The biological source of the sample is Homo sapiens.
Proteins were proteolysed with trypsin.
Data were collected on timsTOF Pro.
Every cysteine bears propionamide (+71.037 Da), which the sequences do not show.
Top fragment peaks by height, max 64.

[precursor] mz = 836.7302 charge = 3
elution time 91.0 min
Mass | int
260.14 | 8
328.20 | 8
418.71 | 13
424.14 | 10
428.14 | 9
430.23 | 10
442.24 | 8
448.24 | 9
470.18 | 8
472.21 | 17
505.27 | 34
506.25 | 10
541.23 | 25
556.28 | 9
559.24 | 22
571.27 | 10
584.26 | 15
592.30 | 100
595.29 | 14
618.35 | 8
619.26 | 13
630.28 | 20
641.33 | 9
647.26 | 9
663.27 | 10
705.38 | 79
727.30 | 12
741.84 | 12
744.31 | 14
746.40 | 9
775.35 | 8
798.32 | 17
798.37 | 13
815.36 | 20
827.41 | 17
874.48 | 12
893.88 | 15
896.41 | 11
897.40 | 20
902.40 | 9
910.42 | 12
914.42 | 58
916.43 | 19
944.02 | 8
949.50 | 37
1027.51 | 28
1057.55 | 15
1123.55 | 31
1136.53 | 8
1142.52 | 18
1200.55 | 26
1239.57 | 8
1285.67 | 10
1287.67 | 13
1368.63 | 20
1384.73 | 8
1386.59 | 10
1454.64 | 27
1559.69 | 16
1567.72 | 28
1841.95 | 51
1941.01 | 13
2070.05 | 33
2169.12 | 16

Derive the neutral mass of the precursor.
M = (m/z − 1.00728) × 3 = 2507.169 Da.

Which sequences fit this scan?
{"AEGSDVANAVLDGADCIMLSGETAK": "99%"}

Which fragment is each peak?
592.30 y6; 705.38 y7; 914.42 b10; 949.50 y9; 505.27 y5; 1123.55 y10; 1027.51 b11; 541.23 b6-H2O; 559.24 b6; 815.36 b9; 630.28 b7; 897.40 b10-NH3; 1142.52 b12; 798.32 b9-NH3; 1559.69 b16; 744.31 b8; 418.71 y8(2+); 727.30 b8-NH3; 896.41 b10-H2O; 430.23 y4-H2O; 448.24 y4